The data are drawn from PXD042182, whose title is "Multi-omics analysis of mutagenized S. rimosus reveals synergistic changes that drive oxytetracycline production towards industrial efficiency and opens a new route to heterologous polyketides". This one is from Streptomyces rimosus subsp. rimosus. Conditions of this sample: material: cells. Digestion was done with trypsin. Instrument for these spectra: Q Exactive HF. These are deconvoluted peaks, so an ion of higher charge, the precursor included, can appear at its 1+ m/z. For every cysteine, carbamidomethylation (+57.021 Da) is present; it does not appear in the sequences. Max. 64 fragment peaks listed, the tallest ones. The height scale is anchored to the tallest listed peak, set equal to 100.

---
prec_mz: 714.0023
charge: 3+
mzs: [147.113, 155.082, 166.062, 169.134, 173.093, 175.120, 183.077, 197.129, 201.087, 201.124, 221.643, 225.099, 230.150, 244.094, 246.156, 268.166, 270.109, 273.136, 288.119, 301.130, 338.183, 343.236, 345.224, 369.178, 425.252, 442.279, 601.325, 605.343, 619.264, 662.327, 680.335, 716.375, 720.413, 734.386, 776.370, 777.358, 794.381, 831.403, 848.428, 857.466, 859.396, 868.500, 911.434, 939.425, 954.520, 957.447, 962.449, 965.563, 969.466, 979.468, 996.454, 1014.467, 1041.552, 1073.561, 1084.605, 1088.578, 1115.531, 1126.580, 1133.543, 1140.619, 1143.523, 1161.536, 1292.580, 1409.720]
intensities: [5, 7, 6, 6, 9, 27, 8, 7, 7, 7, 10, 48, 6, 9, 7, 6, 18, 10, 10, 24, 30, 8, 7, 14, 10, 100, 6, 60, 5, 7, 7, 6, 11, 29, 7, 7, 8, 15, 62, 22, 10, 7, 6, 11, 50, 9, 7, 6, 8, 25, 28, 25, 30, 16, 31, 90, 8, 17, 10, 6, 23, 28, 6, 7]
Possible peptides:
1. EATQIHGGYGFMNEYPVAR (0.99)
Modifications: none | Bond coverage: 13 of 18 | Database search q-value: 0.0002 | From protein: Acyl-CoA dehydrogenase (mmgC11, A0ABY3Z5Q7) | Position in protein: 338-356 | Order taken from the database: E1-A2, T3-H6
Peak labels: PV-CO internal 169.134, a2 173.093, y1 175.120, b2-H2O 183.077, PV internal 197.129, b2 201.087, y4++ 221.643, NE internal 244.094, y2 246.156, PVA internal 268.166, y3 345.224, y4-NH3 425.252, y4 442.279, y5 605.343, b6-H2O 662.327, b6 680.335, y6-H2O 716.375, y6 734.386, b8-H2O 776.370, b8-NH3 777.358, b8 794.381, y7-NH3 831.403, y7 848.428, y16-NH3++ 911.434, b9 957.447, y8-NH3 962.449, y8 979.468, b10-H2O 996.454, b10 1014.467, a11 1133.543, b11-H2O 1143.523, b11 1161.536, b12 1292.580